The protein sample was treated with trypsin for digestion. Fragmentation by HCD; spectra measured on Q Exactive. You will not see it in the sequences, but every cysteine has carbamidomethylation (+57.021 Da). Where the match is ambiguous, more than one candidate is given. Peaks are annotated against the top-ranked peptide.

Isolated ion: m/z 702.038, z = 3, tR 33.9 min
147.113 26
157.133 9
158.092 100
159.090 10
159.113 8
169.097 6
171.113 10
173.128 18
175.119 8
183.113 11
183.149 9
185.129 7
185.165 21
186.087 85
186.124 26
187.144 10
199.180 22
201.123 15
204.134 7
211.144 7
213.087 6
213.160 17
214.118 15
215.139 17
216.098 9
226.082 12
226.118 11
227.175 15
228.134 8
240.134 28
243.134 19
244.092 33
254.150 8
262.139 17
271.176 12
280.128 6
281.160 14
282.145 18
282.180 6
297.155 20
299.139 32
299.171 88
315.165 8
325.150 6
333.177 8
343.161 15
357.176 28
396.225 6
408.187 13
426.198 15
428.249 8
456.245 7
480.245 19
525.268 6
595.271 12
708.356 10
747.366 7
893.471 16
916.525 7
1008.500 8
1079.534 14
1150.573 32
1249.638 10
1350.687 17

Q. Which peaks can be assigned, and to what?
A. 158.092: a2 | 299.171: b3 | 186.087: b2 | 244.092: internal EN | 1150.573: y11 | 357.176: internal LEN | 186.124: internal GK | 147.113: y1 | 199.180: internal LL-CO | 480.245: y4 | 243.134: internal LE | 173.128: internal VT-CO | 282.145: b3-NH3 | 262.139: y2 | 215.139: internal LE-CO | 1350.687: y13 | 893.471: y8 | 227.175: internal LL | 214.118: internal NV | 201.123: internal VT | 343.161: internal ENV | 1079.534: y10 | 281.160: b3-H2O | 226.082: internal EN-H2O | 595.271: y5 | 271.176: a3 | 183.113: internal VT-H2O | 171.113: internal VA | 708.356: y6 | 1249.638: y12 | 157.133: internal AL-CO | 216.098: internal EN-CO | 333.177: y3 | 1008.500: y9 | 315.165: y3-H2O | 456.245: internal LENV | 185.129: internal AL | 325.150: internal ENV-H2O

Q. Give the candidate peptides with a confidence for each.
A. NALLENVTVAADGKIDFADK - 99%